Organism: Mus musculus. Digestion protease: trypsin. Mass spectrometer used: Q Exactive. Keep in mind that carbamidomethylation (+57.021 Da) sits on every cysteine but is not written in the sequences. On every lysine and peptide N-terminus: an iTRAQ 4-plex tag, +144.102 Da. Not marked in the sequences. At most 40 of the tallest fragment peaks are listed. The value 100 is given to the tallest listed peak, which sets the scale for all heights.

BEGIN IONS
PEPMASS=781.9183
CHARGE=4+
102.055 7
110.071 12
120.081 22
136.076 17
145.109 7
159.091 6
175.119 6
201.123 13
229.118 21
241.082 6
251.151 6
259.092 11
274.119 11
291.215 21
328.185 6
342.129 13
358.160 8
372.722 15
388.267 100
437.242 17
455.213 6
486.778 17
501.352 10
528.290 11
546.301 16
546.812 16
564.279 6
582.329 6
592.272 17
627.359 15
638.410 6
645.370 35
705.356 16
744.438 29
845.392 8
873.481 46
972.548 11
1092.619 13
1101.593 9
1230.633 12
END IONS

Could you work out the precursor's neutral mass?
M = (m/z − 1.00728) × 4 = 3123.644 Da.

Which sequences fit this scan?
1) AAGTTVVEVEEIVDIGSFAPEDIHIPK (confidence 99%)

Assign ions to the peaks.
388.27,y2
873.48,b8
645.37,b6
744.44,b7
120.08,F immonium
291.22,y1
229.12,int(VE)
592.27,int(PEDIH)
705.36,int(PEDIHI)
546.81,y8++
546.30,b5
627.36,b6-H2O
201.12,int(TV)
1092.62,y8
342.13,int(PED)
1230.63,b11
110.07,H immonium
972.55,b9
528.29,b5-H2O
259.09,int(EE)
501.35,y3
1101.59,b10
358.16,int(EVE)
145.11,cleaved tag
102.06,E immonium
328.19,int(VVE)
251.15,int(IH)
241.08,int(EE-H2O)
582.33,y9++
455.21,int(PEDI)
638.41,y4

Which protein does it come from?
Succinyl-CoA:3-ketoacid coenzyme A transferase 1, mitochondrial (Oxct1, Q9D0K2), residues 237 to 263.

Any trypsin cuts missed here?
No missed cleavages.

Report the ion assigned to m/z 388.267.
Ion: y2. m/z: 388.267. Corresponds to the last 2 residues (PK), charge 1+.

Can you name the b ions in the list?
b5, b6, b7, b8, b9, b10 and b11.